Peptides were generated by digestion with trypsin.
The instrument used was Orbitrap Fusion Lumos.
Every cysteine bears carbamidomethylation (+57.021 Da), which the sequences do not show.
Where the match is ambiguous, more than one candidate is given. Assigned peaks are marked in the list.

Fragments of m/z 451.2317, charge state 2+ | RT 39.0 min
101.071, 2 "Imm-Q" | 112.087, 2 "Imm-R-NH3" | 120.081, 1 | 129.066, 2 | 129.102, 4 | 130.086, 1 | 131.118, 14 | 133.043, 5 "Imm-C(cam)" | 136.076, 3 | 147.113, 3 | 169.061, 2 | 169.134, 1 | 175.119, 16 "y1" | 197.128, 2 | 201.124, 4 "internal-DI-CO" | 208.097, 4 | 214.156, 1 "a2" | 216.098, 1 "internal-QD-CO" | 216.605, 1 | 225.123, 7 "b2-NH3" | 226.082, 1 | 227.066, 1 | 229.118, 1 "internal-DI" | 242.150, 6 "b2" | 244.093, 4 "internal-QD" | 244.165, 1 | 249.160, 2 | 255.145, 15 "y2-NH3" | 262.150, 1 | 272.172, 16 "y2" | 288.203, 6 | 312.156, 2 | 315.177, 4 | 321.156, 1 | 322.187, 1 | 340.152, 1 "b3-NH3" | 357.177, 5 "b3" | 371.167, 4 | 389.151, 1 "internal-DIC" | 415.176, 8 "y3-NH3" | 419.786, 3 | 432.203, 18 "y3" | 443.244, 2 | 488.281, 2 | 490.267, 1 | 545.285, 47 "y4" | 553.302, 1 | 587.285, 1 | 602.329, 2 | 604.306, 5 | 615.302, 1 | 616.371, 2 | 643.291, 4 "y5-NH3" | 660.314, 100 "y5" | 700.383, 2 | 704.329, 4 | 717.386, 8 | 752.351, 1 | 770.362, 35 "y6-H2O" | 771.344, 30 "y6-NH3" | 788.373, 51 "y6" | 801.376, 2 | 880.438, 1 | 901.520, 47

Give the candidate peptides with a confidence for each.
IQDICPR
ID confidence: near certain, 99%
Next best: none

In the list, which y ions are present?
y1, y2, y3, y4, y5 and y6.

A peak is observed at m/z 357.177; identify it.
Assignment for m/z 357.177: b3, i.e. the first 3 residues (IQD), charge 1+.